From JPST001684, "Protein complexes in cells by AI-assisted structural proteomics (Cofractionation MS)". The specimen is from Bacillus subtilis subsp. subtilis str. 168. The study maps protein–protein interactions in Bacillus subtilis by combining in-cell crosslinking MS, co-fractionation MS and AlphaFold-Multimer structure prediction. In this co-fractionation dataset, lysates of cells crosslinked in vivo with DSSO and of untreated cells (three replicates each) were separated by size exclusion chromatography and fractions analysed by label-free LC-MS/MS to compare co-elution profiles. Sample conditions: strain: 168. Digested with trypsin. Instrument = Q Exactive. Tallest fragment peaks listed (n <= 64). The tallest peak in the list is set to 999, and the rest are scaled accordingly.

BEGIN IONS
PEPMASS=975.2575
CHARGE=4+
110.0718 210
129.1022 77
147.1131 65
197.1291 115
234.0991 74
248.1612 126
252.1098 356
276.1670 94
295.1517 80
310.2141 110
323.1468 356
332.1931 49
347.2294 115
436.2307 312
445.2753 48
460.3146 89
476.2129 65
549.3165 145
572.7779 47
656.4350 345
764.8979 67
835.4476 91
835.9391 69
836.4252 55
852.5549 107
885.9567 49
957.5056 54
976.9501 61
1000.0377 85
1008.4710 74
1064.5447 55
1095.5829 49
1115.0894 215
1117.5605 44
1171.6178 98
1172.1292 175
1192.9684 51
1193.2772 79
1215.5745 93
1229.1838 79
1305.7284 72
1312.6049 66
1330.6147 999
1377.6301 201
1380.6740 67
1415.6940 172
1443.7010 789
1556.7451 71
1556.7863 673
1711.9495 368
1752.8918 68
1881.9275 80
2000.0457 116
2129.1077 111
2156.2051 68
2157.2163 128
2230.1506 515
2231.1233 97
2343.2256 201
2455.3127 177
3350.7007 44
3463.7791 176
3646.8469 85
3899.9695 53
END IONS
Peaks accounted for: 147.1131 (y1); 248.1612 (y2); 347.2294 (y3); 460.3146 (y4); 656.4350 (y6); 852.5549 (y8); 1711.9495 (y16); 1000.0377 (y19²⁺); 1064.5447 (y20²⁺); 1115.0894 (y21²⁺); 1171.6178 (y22²⁺); 2455.3127 (y23); 252.1098 (b3); 323.1468 (b4); 436.2307 (b5); 549.3165 (b6); 836.4252 (b9); 572.7779 (b12²⁺); 1215.5745 (b13); 1330.6147 (b14); 1443.7010 (b15); 1556.7863 (b16); 835.4476 (b17²⁺); 885.9567 (b18²⁺); 129.1022 (y1-H2O); 234.0991 (b3-H2O); 1312.6049 (b14-H2O); 1752.8918 (b18-H2O); 1881.9275 (b19-H2O); 295.1517 (a4); 197.1291 (internal-PV); 310.2141 (internal-PVI); 110.0718 (H immonium); 1172.1292 (y22²⁺ 13C)
Putative peptide: GGHAIITADHGNADILITESGE[Methyl]PHTAHTTNPVPVIVTK, 0.70; alternatively GGHAIITADHGNADILITE[Methyl]SGEPHTAHTTNPVPVIVTK, 0.10
Same sequence; the site is what is uncertain.
From protein: 2,3-bisphosphoglycerate-independent phosphoglycerate mutase (gpmI, P39773)
Position in protein: 436-473
Observed mass: 3897.001 Da